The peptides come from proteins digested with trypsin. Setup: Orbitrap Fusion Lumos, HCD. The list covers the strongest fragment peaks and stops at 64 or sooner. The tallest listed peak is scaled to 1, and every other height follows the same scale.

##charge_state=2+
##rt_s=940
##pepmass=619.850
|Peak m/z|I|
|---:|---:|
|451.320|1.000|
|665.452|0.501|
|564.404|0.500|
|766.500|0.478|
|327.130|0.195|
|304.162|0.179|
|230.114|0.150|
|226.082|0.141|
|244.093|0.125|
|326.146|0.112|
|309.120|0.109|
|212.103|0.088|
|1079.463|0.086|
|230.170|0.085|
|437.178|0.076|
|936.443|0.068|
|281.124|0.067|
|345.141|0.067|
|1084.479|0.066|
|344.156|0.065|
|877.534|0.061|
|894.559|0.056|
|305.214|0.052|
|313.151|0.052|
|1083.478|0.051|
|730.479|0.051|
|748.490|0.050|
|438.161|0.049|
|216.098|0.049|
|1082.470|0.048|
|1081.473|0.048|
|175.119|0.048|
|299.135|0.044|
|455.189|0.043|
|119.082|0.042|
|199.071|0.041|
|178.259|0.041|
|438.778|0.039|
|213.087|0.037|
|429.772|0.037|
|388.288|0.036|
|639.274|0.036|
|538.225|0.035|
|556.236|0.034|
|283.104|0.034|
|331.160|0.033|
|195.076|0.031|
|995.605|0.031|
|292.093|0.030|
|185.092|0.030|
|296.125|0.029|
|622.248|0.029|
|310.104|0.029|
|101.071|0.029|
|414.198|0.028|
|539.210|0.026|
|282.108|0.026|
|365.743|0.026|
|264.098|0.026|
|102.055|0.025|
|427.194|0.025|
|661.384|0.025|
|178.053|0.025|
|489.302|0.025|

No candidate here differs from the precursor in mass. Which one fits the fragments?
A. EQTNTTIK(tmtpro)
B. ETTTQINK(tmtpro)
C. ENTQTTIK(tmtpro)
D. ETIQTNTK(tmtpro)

Choice C (ENTQTTIK(tmtpro)). Matched b and y fragment ions: 4 for A, 1 for B, 8 for C and 1 for D.

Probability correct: 99%
Assignments: 451.320: y1, 665.452: y3, 564.404: y2, 766.500: y4, 327.130: b3-H2O, 230.114: int. TQ, 226.082: b2-H2O, 244.093: b2, 326.146: int. NTQ-H2O, 212.103: int. TQ-H2O, 345.141: b3, 344.156: int. NTQ, 877.534: y5-NH3, 894.559: y5, 305.214: intact tag, 313.151: int. TQT-H2O, 748.490: y4-H2O, 216.098: a2, 455.189: b4-H2O, 438.778: y5-H2O 2+, 556.236: b5-H2O, 331.160: int. TQT, 995.605: y6, 101.071: immonium Q, 102.055: a1, 489.302: y6-H2O 2+